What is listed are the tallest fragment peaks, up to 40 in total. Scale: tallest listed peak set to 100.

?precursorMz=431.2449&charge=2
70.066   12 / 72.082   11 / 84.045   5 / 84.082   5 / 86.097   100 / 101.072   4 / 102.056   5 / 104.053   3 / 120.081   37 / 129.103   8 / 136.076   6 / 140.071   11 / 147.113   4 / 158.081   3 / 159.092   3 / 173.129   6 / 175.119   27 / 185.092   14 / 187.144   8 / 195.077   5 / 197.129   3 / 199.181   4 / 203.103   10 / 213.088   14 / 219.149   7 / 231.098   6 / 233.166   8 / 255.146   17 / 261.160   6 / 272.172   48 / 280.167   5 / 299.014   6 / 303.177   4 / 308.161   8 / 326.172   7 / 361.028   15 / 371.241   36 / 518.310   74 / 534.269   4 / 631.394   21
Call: ETIFVPR (99%)
Mods: none | Mass error: -0.4 ppm | Matched intensity: 77% | Cleavages seen: 5 of 6 | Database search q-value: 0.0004 | From protein: Protein PBDC1 homolog (SMACR_08614, A0A8S8ZHK7) | Protein's organism: Sordaria macrospora | Measured neutral mass: 860.475 Da
Interpreted peaks:
70.066   12 (imm P) / 72.082   11 (imm V) / 84.045   5 (imm E-H2O) / 84.082   5 (none) / 86.097   100 (imm L/I) / 101.072   4 (none) / 102.056   5 (a1) / 104.053   3 (none) / 120.081   37 (imm F) / 129.103   8 (none) / 136.076   6 (none) / 140.071   11 (none) / 147.113   4 (none) / 158.081   3 (none) / 159.092   3 (none) / 173.129   6 (none) / 175.119   27 (y1) / 185.092   14 (none) / 187.144   8 (none) / 195.077   5 (none) / 197.129   3 (internal VP) / 199.181   4 (none) / 203.103   10 (a2) / 213.088   14 (b2-H2O) / 219.149   7 (none) / 231.098   6 (b2) / 233.166   8 (internal IF-CO) / 255.146   17 (y2-NH3) / 261.160   6 (internal IF) / 272.172   48 (y2) / 280.167   5 (none) / 299.014   6 (none) / 303.177   4 (none) / 308.161   8 (none) / 326.172   7 (b3-H2O) / 361.028   15 (none) / 371.241   36 (y3) / 518.310   74 (y4) / 534.269   4 (none) / 631.394   21 (y5)

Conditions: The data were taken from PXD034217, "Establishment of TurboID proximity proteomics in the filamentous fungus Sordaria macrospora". The biological source of the sample is Sordaria macrospora. Mycelium ground in liquid nitrogen, lysed, SDS-denatured; biotinylated proteins enriched on Strep-Tactin Sepharose, short SDS-PAGE, in-gel trypsin digest, C18 StageTips; nanoLC C18 50 cm, Q Exactive HF, HCD, label-free quantification (MaxQuant). Sample conditions: material: mycelium; medium: Sordaria Westergaard's medium with 50 nM biotin and 40 mg/L arginine; time: 4 days growth; treatment: biotin boost 10 µM, 30 min; extract: biotin affinity purification (Strep-Tactin). The proteins underwent trypsin digestion. The instrument in this experiment was Q Exactive HF. Fragment m/z values are singly charged equivalents where a charge could be assigned, and as recorded otherwise.